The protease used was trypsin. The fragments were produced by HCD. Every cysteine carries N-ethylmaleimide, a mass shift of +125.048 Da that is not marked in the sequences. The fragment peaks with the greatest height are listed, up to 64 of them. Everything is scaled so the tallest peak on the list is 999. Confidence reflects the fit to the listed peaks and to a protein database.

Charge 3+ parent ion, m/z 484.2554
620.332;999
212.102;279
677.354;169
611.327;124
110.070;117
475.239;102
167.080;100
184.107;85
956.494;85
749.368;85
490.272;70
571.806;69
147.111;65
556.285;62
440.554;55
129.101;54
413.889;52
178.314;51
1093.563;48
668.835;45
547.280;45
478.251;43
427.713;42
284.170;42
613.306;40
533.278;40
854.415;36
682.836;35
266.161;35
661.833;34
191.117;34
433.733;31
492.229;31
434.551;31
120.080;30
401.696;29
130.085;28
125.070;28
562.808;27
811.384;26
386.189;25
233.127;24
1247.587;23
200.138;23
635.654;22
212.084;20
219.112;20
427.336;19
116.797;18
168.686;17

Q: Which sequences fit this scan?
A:
* PNPYLRPNSQHK, probability 0.99

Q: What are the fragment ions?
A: y1 147.111 | y2 284.170 | y5 613.306 | y7²⁺ 433.733 | y8²⁺ 490.272 | y9²⁺ 571.806 | y10²⁺ 620.332 | y10³⁺ 413.889 | y11²⁺ 677.354 | b2 212.102 | y1-H2O 129.101 | y1-NH3 130.085 | y2-H2O 266.161 | y9-H2O²⁺ 562.808 | y10-H2O²⁺ 611.327 | y11-NH3²⁺ 668.835 | a2 184.107 | precursor-H2O³⁺ 478.251 | H immonium 110.070